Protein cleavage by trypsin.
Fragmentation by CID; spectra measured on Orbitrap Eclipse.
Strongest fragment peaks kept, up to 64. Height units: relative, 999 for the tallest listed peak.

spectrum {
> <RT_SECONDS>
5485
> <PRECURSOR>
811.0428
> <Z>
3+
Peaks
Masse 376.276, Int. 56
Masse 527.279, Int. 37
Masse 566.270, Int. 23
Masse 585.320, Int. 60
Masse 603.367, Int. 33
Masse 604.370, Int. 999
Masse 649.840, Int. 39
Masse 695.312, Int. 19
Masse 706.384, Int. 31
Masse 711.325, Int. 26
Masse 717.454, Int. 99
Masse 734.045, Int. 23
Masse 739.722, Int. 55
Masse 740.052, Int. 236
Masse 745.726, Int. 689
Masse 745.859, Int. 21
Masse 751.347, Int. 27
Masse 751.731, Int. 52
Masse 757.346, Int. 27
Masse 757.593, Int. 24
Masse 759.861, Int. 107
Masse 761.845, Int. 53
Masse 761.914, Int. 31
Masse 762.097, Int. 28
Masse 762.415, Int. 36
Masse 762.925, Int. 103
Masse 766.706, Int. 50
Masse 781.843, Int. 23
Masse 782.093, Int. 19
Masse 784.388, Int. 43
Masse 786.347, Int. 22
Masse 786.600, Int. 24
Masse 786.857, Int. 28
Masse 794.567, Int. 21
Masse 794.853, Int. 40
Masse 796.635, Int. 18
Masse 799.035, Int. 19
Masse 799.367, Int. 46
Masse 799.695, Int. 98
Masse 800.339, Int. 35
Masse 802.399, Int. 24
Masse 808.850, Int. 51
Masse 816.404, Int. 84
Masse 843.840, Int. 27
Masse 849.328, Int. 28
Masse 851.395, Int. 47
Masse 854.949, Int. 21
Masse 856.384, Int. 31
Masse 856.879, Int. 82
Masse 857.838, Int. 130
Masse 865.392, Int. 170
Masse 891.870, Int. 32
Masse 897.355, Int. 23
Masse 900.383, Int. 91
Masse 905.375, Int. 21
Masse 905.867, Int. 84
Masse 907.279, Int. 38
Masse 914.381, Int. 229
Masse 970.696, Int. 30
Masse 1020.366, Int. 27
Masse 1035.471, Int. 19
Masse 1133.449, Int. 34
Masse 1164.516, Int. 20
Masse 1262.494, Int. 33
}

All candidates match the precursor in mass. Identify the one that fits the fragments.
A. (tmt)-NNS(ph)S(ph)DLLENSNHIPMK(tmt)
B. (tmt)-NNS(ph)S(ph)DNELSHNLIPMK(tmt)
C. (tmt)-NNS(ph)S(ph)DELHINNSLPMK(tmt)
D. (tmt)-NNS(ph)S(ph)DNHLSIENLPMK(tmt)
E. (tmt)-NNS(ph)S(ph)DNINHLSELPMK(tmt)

(A)
How many b and y ions does each candidate match? 13 for A, 7 for B, 7 for C, 7 for D and 7 for E.

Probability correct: 99%
Labelled peaks: 604.37 -> y3; 914.38 -> b13^2; 865.39 -> b13-98^2; 857.84 -> b12^2; 762.93 -> y11^2; 717.45 -> y4; 905.87 -> b13-17^2; 585.32 -> y8^2; 376.28 -> y1; 808.85 -> b12-98^2; 649.84 -> y9^2; 907.28 -> b5; 527.28 -> b3-98; 1133.45 -> b7; 1262.49 -> b8; 706.38 -> y10^2; 849.33 -> b12-17^2; 1020.37 -> b6; 854.95 -> y13-98^2; 905.38 -> b13-18^2; 1164.52 -> b8-98; 1035.47 -> b7-98